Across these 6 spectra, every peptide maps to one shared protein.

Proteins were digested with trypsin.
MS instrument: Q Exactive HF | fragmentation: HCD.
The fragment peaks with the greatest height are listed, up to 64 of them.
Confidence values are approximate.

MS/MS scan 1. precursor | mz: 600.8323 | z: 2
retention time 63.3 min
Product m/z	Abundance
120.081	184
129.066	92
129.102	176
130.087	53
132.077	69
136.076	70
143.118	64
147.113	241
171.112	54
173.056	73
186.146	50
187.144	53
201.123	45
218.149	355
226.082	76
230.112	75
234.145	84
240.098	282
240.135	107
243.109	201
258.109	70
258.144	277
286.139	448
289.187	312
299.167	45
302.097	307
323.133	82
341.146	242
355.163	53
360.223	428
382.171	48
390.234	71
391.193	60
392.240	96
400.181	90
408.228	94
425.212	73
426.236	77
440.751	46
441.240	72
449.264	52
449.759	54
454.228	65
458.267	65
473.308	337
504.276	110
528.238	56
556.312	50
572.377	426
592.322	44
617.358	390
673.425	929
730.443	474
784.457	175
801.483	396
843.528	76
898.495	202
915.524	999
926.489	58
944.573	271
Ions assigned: 147.113: y1 +K, 218.149: y2 +A, 289.187: y3 +A, 360.223: y4 +A, 473.308: y5 +L, 572.377: y6 +V, 673.425: y7 +T, 801.483: y8 +Q, 915.524: y9 +N, 458.267: y9 2+, 173.056: b2 +DG, 286.139: b3 +I, 400.181: b4 +N, 528.238: b5 +Q, 129.102: y1-H2O, 130.087: y1-NH3, 201.123: y2-NH3, 784.457: y8-NH3, 392.240: y8-H2O 2+, 898.495: y9-NH3, 449.264: y9-H2O 2+, 382.171: b4-H2O, 258.144: a3, 592.322: parent-NH3 2+, 143.118: internal-GI-CO, 171.112: internal-GI, 230.112: internal-QT, 243.109: internal-NQ
Peptide candidates:
#1 DGINQTVLAAAK [0.99]
Probable second peptide in the scan: EQTILLNGVSK [z=2] - 234.145: y2, 258.109: b2, 390.234: y4, 504.276: y5, 617.358: y6, 730.443: y7, 843.528: y8, 944.573: y9

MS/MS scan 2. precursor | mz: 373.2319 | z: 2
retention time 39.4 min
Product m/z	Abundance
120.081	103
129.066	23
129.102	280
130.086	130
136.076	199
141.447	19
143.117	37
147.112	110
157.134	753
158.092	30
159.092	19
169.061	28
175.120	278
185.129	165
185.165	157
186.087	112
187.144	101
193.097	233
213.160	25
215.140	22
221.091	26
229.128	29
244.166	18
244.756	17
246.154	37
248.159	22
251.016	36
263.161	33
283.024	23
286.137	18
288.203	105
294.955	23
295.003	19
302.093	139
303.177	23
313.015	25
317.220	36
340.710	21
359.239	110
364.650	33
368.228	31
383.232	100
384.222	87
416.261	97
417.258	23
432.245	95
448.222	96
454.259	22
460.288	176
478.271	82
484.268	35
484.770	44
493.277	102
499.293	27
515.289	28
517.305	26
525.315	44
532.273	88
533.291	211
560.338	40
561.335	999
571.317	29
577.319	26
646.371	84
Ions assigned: 175.120: y1 +R, 246.154: y2 +A, 359.239: y3 +L, 460.288: y4 +T, 561.335: y5 +T, 185.129: b2 +AI, 158.092: y1-NH3, 229.128: y2-NH3, 157.134: a2, 187.144: internal-IT-CO, 215.140: internal-IT
Peptide candidates:
#1 AITTLAR [0.98]

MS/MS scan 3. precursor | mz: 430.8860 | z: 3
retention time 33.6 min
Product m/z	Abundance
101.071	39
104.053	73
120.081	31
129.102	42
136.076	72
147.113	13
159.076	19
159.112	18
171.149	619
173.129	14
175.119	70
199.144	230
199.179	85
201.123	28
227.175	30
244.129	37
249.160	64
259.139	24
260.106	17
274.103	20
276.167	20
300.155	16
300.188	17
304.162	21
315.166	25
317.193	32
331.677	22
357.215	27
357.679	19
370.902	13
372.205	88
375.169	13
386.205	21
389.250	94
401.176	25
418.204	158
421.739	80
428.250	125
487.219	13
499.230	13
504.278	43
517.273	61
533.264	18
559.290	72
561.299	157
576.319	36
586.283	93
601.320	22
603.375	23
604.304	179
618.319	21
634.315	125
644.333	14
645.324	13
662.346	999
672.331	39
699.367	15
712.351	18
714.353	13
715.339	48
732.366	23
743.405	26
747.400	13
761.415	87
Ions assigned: 175.119: y1 +R, 304.162: y2 +E, 418.204: y3 +N, 517.273: y4 +V, 259.139: y4 2+, 604.304: y5 +S, 732.366: y6 +Q, 244.129: b2 +KD, 357.215: b3 +I, 428.250: b4 +A, 559.290: b5 +M, 401.176: y3-NH3, 714.353: y6-H2O, 715.339: y6-NH3, 357.679: y6-H2O 2+, 300.155: internal-DIA, 315.166: internal-QSV, 101.071: imm. Q, 104.053: imm. M
Peptide candidates:
#1 KDIAMQSVNER [0.99]
Probable second peptide in the scan: VVTGDITR [z=2] - 199.144: b2, 276.167: y2, 389.250: y3, 504.278: y4, 561.299: y5, 662.346: y6, 761.415: y7

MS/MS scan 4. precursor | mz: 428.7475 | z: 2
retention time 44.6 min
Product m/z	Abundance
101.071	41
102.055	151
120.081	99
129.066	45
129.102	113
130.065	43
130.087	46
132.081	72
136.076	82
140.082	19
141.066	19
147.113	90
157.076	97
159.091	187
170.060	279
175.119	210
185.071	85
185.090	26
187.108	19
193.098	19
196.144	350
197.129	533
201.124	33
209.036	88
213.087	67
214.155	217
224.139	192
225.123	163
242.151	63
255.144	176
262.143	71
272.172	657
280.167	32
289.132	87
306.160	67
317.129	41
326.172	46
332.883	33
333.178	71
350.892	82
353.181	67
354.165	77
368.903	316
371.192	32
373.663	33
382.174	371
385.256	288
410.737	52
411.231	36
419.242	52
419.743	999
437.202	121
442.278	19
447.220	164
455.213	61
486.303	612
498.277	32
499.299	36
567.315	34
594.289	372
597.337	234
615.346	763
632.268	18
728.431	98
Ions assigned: 175.119: y1 +R, 272.172: y2 +P, 385.256: y3 +L, 486.303: y4 +T, 615.346: y5 +E, 728.431: y6 +L, 242.151: b2 +QL, 371.192: b3 +E, 255.144: y2-NH3, 597.337: y5-H2O, 224.139: b2-H2O, 225.123: b2-NH3, 353.181: b3-H2O, 354.165: b3-NH3, 455.213: b4-NH3, 567.315: b5-H2O, 101.071: a1, 214.155: a2, 419.743: parent-H2O 2+, 102.055: imm. E
Peptide candidates:
#1 QLETLPR [0.99]

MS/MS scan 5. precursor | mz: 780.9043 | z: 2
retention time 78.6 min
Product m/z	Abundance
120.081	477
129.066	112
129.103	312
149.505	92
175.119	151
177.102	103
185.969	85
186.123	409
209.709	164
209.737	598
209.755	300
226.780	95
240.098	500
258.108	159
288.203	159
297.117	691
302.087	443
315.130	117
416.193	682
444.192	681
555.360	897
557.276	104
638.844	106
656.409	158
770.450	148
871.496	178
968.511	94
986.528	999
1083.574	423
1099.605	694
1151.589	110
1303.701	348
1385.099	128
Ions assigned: 175.119: y1 +R, 288.203: y2 +I, 555.360: y5 +PGI, 656.409: y6 +T, 770.450: y7 +N, 871.496: y8 +T, 986.528: y9 +D, 1099.605: y10 +I, 1303.701: y12 +GF, 258.108: b2 +EQ, 315.130: b3 +G, 968.511: y9-H2O, 240.098: b2-H2O, 297.117: b3-H2O, 444.192: b4-H2O, 557.276: b5-H2O, 120.081: imm. F
Peptide candidates:
#1 EQGFIDTNTPGIIR [0.99]

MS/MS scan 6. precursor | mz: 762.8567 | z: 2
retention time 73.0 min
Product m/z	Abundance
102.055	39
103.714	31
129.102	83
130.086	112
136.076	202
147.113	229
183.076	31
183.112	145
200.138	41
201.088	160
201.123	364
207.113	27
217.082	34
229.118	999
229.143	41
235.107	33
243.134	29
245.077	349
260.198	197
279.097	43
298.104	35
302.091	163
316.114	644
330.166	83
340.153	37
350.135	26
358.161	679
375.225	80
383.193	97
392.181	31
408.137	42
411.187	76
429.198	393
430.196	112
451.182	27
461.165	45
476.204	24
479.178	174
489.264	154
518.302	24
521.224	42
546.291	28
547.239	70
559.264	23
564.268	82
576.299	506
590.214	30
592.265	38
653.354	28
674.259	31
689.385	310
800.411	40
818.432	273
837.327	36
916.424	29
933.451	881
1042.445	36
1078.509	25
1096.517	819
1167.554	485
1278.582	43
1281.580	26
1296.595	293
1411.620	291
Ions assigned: 147.113: y1 +K, 260.198: y2 +I, 375.225: y3 +D, 489.264: y4 +N, 576.299: y5 +S, 689.385: y6 +L, 818.432: y7 +E, 933.451: y8 +D, 1096.517: y9 +Y, 1167.554: y10 +A, 1296.595: y11 +E, 1411.620: y12 +D, 229.118: b2 +ID, 358.161: b3 +E, 429.198: b4 +A, 592.265: b5 +Y, 129.102: y1-H2O, 130.086: y1-NH3, 800.411: y7-H2O, 916.424: y8-NH3, 1078.509: y9-H2O, 1278.582: y11-H2O, 340.153: b3-H2O, 411.187: b4-H2O, 201.123: a2, 330.166: a3, 564.268: a5, 183.076: internal-EA-H2O, 201.088: internal-EA, 207.113: internal-AY-CO, 217.082: internal-DE-CO, 235.107: internal-AY, 243.134: internal-EL, 245.077: internal-DE, 279.097: internal-YD, 298.104: internal-DEA-H2O, 316.114: internal-DEA, 350.135: internal-AYD, 408.137: internal-YDE, 430.196: internal-LSND, 479.178: internal-DEAY, 521.224: internal-YDEL, 102.055: imm. E, 136.076: imm. Y
Peptide candidates:
#1 IDEAYDELSNDIK [0.99]

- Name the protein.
  Histidinol dehydrogenase (hisD, A0A3Q8CKL1, Liquorilactobacillus hordei).

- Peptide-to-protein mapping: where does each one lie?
  IDEAYDELSNDIK (68-80), EQGFIDTNTPGIIR (99-112), DGINQTVLAAAK (161-172), QLETLPR (283-289), KDIAMQSVNER (290-300), AITTLAR (402-408).

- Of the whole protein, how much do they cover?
  Coverage 15% (64/428 residues).